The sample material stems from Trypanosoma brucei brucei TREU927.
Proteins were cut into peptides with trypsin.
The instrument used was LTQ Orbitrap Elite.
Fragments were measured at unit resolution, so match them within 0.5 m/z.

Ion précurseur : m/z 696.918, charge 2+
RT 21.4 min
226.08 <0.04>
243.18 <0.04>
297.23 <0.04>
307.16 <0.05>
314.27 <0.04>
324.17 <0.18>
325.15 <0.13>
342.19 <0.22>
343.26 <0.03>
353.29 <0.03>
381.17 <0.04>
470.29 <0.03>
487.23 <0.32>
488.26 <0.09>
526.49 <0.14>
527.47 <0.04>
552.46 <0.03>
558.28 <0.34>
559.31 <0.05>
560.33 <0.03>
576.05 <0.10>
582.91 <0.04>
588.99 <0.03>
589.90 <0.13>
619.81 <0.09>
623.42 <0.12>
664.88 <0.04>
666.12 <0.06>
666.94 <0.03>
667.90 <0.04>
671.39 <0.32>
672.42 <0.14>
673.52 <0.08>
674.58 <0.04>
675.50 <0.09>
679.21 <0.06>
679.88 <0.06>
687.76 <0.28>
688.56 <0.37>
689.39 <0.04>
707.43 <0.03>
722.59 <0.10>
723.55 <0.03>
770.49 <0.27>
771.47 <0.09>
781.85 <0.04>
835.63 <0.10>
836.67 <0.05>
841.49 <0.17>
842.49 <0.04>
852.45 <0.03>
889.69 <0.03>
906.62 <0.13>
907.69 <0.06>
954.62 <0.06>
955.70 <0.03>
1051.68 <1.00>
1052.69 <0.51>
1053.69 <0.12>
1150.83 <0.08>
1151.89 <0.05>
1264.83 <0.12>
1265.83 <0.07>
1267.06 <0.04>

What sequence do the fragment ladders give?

Since the precursor at m/z 696.918 has charge 2+, its neutral mass is 1391.821 Da.

y fragments, read from the C-terminus, starting with one water and one proton (19.018):
y? 487.23: +468.21 = a gap of unknown composition
y? 558.28: +71.05 = A
y? 671.39: +113.11 = L/I
y? 770.49: +99.10 = V
y? 841.49: +71.00 = A
y? 954.62: +113.13 = L/I
y? 1051.68: +97.06 = P
y? 1150.83: +99.15 = V
y? 1264.83: +114.00 = N
Last y ion to whole peptide (MH+): 128.00 = K/Q

b ladder, starting at 1.007 for a proton, read from the N-terminus:
b2 243.18: +242.17 = tentatively E + L/I, or K/Q + N, order unknown
b3 342.19: +99.01 = V
b5 552.46: +210.27 = tentatively L/I + P, order unknown
b6 623.42: +70.96 = A
b7 722.59: +99.17 = V
b8 835.63: +113.04 = L/I
b9 906.62: +70.99 = A
The gap from the last b ion to the whole peptide (MH+, less water) is 468.20, which corresponds to a gap of unknown composition

Reading, N- to C-terminus: (K/Q)NVPLAVLA[468.21] (unresolved stretches are given as masses). Any L could be I.

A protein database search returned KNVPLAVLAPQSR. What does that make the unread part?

- PQSR: calculated 468.244, observed 468.21
Whole peptide: calculated 1391.825 Da, measured 1391.821.

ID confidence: 99%
Peak identities:
ion	m/z
b2-NH3	226.08
b2	243.18
a3	314.27
b3-H2O	324.17
b3	342.19
y4-NH3	470.29
y4	487.23
y4 iso1	488.26
y10^2	526.49
b5	552.46
y5	558.28
y5 iso1	559.31
y11^2	576.05
b6	623.42
y6	671.39
y6 iso1	672.42
precursor-H2O^2	687.76
b7	722.59
b7 iso1	723.55
y7	770.49
y7 iso1	771.47
b8	835.63
b8 iso1	836.67
y8	841.49
y8 iso1	842.49
b9-NH3	889.69
b9	906.62
b9 iso1	907.69
y9	954.62
y9 iso1	955.70
y10	1051.68
y10 iso1	1052.69
y11	1150.83
y11 iso1	1151.89
y12	1264.83
y12 iso1	1265.83